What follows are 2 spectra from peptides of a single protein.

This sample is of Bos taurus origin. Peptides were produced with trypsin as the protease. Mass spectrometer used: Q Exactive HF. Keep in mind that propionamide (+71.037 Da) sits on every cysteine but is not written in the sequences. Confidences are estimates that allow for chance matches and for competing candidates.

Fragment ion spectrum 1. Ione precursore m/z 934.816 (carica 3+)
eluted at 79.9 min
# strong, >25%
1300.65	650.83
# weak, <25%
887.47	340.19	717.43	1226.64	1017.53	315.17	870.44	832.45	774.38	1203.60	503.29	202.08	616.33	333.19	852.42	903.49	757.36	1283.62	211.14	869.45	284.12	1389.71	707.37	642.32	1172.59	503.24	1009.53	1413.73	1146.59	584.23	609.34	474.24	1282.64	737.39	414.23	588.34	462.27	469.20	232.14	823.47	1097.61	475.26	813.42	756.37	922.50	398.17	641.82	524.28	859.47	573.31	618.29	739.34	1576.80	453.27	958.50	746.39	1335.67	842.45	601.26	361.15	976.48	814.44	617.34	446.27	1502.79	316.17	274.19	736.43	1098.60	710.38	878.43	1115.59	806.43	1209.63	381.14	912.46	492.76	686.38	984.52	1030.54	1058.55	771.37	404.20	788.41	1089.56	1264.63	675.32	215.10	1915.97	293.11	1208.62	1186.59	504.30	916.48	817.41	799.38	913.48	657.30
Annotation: b2 = 202.08 | internal IP = 211.14 | y2 = 232.14 | internal PGE = 284.12 | internal EY = 293.11 | b3 = 315.17 | y3-NH3 = 316.17 | y3 = 333.19 | internal PLE = 340.19 | internal VGM(ox)G = 361.15 | internal PGEN = 398.17 | b4 = 414.23 | y4 = 446.27 | internal IPLE = 453.27 | internal PGENA = 469.20 | y5 = 503.29 | internal PGENAD = 584.23 | b6-NH3 = 601.26 | internal PLEYL = 616.33 | b6 = 618.29 | y13-H2O 2+ = 641.82 | y13-NH3 2+ = 642.32 | y13 2+ = 650.83 | b7-H2O = 657.30 | b7 = 675.32 | y14 2+ = 707.37 | b8-CH4SO = 710.38 | y7 = 717.43 | a8 = 746.39 | b8-H2O = 756.37 | b8-NH3 = 757.36 | b8 = 774.38 | y8-H2O = 814.44 | b9-CH4SO = 823.47 | y8 = 832.45 | a9 = 859.47 | b9-H2O = 869.45 | b9-NH3 = 870.44 | b9 = 887.47 | y9 = 903.49 | y18 2+ = 958.50 | b10 = 984.52 | y10 = 1017.53 | b11 = 1097.61 | y11 = 1146.59 | y12 = 1203.60 | b12 = 1226.64 | y13-H2O = 1282.64 | y13-NH3 = 1283.62 | y13 = 1300.65 | b13 = 1389.71 | y14 = 1413.73 | b14 = 1502.79 | y15 = 1576.80 | y18 = 1915.97
Candidate: SNLVGM(ox)GVIPLEYLPGENADTLGLTGR (high)

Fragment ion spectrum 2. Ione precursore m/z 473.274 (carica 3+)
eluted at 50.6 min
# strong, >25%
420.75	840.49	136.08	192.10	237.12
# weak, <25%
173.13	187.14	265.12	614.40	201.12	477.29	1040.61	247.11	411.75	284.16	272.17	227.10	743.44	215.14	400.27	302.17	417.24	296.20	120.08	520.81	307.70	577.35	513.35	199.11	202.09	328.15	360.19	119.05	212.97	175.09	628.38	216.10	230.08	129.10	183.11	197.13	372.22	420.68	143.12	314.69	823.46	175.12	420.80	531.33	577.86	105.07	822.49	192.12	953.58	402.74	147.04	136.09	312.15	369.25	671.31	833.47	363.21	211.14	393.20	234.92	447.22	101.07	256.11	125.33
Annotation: imm. Y = 136.08 | internal IS-CO = 173.13 | y1 = 175.12 | internal IS-H2O = 183.11 | internal TI-CO = 187.14 | y3-NH3 2+ = 192.12 | internal TI-H2O = 197.13 | internal PE-CO = 199.11 | internal IS = 201.12 | internal IP = 211.14 | internal TI = 215.14 | internal PE = 227.10 | a2 = 237.12 | b2-H2O = 247.11 | b2 = 265.12 | y2 = 272.17 | internal TIS-H2O = 284.16 | internal TIS = 302.17 | y5 2+ = 307.70 | internal PET = 328.15 | b3-H2O = 360.19 | y6 2+ = 372.22 | y3 = 400.27 | y7-H2O 2+ = 411.75 | y7 2+ = 420.75 | b4-H2O = 447.22 | y8 2+ = 477.29 | y4 = 513.35 | y9 2+ = 520.81 | y10 2+ = 577.35 | y5 = 614.40 | y6 = 743.44 | y7-H2O = 822.49 | y7-NH3 = 823.46 | y7 = 840.49 | y8 = 953.58 | y9 = 1040.61
Candidate: YTISIPETLKPR (high)

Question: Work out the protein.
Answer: Cytoplasmic aconitate hydratase (ACO1, Q0VCU1).

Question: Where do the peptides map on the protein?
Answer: SNLVGMGVIPLEYLPGENADTLGLTGR (806-832), YTISIPETLKPR (835-846).

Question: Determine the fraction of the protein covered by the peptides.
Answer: In residues: 39 of 889, or 4%.